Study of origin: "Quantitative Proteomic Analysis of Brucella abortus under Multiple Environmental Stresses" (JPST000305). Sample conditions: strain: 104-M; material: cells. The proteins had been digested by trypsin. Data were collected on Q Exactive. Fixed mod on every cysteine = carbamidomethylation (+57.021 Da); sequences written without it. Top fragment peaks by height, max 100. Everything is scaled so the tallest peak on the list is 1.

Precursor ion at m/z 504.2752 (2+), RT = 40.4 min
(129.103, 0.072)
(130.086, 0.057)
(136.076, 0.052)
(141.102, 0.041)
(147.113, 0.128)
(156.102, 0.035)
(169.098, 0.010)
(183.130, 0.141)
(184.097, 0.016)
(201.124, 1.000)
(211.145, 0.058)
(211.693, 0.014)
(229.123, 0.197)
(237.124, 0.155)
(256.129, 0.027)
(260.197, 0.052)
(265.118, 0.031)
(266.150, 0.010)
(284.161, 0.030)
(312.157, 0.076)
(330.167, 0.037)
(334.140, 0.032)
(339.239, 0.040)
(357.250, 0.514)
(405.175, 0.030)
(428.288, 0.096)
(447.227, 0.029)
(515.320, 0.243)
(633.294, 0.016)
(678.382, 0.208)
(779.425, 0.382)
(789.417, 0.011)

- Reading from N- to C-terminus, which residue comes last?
  Lysine [K].

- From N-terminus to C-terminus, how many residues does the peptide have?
  A total of 9 residues.

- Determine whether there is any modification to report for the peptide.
  The answer is no.

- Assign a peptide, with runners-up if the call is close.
  DLTYSAPLK
Match confidence: confident
Close rivals: none found

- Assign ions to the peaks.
  129.103	y(1)-H2O
130.086	y(1)-NH3
136.076	immonium Y
141.102	internal AP-CO
147.113	y(1)
169.098	internal AP
201.124	a(2)
211.145	internal PL
237.124	internal TY-CO
256.129	internal SAP
260.197	y(2)
265.118	internal TY
312.157	b(3)-H2O
330.167	b(3)
339.239	y(3)-H2O
357.250	y(3)
428.288	y(4)
515.320	y(5)
633.294	b(6)-H2O
678.382	y(6)
779.425	y(7)

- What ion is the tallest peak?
  The signal at m/z 201.124 corresponds to a(2), namely the first 2 residues (DL), charge 1+, minus CO.

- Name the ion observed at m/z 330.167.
  Identity of m/z 330.167: b(3) - the first 3 residues (DLT), charge 1+.